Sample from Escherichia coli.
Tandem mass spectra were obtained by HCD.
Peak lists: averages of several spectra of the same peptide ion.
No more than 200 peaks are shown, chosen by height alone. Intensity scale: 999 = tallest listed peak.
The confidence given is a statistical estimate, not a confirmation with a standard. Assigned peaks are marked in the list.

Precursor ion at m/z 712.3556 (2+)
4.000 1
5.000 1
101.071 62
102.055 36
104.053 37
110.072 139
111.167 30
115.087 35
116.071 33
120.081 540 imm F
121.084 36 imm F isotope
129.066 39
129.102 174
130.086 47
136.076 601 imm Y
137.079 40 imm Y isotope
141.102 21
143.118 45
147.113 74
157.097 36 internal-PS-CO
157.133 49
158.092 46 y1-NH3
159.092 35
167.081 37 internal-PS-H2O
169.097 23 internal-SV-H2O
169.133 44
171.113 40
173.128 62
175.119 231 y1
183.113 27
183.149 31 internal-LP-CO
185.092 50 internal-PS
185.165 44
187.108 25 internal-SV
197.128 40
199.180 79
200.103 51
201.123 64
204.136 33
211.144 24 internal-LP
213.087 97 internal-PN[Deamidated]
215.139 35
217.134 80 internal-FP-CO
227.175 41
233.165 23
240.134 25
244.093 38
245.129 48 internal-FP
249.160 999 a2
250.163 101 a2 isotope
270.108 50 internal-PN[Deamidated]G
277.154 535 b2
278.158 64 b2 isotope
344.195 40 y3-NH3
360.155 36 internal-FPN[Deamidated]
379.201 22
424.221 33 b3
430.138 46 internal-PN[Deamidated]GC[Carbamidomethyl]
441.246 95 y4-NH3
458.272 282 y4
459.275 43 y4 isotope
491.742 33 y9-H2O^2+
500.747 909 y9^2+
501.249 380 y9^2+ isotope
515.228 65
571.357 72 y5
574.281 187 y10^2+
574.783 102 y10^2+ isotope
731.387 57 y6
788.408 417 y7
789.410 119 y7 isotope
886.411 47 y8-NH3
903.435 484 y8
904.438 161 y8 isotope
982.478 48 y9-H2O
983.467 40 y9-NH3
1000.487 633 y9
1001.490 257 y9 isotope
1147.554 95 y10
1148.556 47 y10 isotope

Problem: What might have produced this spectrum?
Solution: YIFPN[Deamidated]GC[Carbamidomethyl]LPSVR
Assignment confidence: 0.99
Next best: none found

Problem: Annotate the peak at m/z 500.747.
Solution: That peak, m/z 500.747, is y9^2+: the last 9 residues (PNGCLPSVR), charge 2+.

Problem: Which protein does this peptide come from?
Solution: Cyclopropane-fatty-acyl-phospholipid synthase (cfa, P0A9H7), residues 284 to 295.